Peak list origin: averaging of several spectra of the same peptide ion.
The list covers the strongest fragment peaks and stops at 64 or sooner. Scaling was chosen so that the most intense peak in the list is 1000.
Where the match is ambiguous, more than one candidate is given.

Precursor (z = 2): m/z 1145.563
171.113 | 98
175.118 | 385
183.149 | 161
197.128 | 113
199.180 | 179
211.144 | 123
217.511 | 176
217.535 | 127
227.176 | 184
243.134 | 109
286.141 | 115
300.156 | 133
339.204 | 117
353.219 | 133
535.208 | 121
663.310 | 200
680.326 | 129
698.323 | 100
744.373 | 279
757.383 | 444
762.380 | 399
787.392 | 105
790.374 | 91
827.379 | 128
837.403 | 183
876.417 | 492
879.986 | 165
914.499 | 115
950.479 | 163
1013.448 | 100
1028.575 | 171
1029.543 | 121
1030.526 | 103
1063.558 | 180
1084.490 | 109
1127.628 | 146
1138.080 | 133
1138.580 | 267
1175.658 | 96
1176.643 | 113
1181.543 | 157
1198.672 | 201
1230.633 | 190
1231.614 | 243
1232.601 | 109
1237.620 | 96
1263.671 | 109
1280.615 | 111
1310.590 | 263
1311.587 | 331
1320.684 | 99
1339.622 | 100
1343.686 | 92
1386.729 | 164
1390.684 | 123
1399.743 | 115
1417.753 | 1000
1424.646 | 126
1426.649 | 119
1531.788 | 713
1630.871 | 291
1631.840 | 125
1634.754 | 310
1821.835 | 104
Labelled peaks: 698.323 (y4), 827.379 (y5), 1013.448 (y6), 1084.490 (y7), 1310.590 (y9), 1424.646 (y10), 1634.754 (y12), 227.176 (b2), 680.326 (y4-H2O), 353.219 (b4-H2O), 199.180 (a2), 1311.587 (y9 13C)
Best candidate: ILGSVGEPINPEAWEWYW[Oxidation]K (45%); ILGSVGEPINPEAWEW[Oxidation]YWK (45%)
Too few site-determining ions to place the modification firmly.
Protein: Acetyl-coenzyme A synthetase (acs, P27550) | Protein positions: 382-400

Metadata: The sample comes from Escherichia coli. Method used for fragmentation: HCD.